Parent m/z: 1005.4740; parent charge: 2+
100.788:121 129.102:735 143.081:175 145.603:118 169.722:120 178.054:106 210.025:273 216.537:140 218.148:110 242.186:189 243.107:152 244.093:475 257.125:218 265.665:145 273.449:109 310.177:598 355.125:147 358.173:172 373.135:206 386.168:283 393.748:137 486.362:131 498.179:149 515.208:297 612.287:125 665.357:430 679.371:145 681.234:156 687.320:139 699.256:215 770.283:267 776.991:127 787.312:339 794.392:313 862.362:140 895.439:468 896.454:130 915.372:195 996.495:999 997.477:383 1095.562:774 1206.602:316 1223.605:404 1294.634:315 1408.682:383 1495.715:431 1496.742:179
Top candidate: AANEESNAQVTTENQLKY [very high]
Theoretical neutral mass: 2008.9338 Da
Precursor error: -0.2 ppm
Share of listed intensity explained: 69%
Cleavages seen: 13 of 17
Protein: Unconventional myosin-Ic (MYO1C, O00159)
Protein's organism: Homo sapiens
Precursor neutral mass: 2008.933 Da
Interpreted peaks: b2 at 143.081; internal LK at 242.186; internal NQ at 243.107; internal NE at 244.093; b3 at 257.125; y2 at 310.177; internal NEE-H2O at 355.125; internal NEE at 373.135; b4 at 386.168; b5-NH3 at 498.179; b5 at 515.208; y5 at 665.357; b7-NH3 at 699.256; b8-NH3 at 770.283; b8 at 787.312; y6 at 794.392; y7 at 895.439; b9 at 915.372; y8 at 996.495; y9 at 1095.562; y10-NH3 at 1206.602; y10 at 1223.605; y11 at 1294.634; y12 at 1408.682; y13 at 1495.715

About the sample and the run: Source species: Homo sapiens. Sample details: material: prefrontal cortex, sarkosyl-insoluble filament extract; clinical group: FTLD-TDP type C; extract: sarkosyl-insoluble, chymotrypsin digest; fraction: 1. Digestion was done with chymotrypsin. MS/MS on Q Exactive Plus, fragmentation by HCD.